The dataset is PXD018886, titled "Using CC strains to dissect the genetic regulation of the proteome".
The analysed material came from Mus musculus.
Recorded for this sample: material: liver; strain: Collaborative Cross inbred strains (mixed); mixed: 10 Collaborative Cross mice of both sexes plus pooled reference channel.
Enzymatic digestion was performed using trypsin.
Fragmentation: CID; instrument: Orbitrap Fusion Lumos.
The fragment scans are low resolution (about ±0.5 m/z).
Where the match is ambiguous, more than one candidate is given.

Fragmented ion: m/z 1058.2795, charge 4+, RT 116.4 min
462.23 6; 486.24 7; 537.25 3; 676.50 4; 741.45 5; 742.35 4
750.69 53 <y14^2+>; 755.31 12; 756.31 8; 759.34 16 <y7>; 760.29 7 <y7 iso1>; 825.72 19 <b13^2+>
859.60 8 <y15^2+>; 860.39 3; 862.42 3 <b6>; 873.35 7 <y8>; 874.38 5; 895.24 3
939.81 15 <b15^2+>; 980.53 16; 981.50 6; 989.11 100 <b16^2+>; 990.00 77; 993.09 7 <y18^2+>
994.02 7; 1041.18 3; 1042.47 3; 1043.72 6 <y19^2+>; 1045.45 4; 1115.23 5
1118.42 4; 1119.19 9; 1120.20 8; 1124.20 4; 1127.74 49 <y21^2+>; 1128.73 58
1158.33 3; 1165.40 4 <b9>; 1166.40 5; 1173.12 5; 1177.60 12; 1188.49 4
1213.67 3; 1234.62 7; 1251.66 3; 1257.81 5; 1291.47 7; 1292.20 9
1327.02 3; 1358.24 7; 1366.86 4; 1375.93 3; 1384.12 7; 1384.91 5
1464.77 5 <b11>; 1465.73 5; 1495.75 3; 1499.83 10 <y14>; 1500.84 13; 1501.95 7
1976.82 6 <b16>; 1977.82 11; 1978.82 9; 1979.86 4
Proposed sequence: [TMT6plex]-LFATEATSDWLNANNVPATPVAW[Dioxidation]PSQEGQNPSLSSIR
Chance of being right: 40%
Precursor neutral mass: 4229.089 Da